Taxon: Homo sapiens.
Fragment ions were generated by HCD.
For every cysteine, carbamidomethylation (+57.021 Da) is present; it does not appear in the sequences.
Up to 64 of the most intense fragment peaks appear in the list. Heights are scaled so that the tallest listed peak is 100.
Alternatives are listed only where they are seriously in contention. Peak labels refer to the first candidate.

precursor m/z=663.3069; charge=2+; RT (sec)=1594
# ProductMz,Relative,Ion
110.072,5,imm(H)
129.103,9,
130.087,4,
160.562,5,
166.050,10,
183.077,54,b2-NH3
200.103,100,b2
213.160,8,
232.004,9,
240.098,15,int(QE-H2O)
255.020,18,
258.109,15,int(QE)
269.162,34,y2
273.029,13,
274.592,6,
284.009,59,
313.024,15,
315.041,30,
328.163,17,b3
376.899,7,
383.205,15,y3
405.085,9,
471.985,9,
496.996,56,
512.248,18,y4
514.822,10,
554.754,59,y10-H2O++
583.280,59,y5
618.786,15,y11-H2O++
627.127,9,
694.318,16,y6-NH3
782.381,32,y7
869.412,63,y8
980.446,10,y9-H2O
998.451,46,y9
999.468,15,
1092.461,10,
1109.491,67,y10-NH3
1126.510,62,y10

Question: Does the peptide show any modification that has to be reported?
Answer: No, none to report.

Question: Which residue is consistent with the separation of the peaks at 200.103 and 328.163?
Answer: Measured gap 128.060 versus residue mass 128.059: a match to glutamine (Q).

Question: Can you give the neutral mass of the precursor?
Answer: 1324.599 Da, i.e. (m/z − 1.00728) × 2.

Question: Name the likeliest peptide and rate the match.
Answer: AQQESAQAENHL (confidence 0.99)

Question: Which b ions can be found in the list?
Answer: b2 and b3.

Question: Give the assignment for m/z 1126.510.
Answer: The peak at m/z 1126.510 comes from y10, that is, the last 10 residues (QESAQAENHL), charge 1+.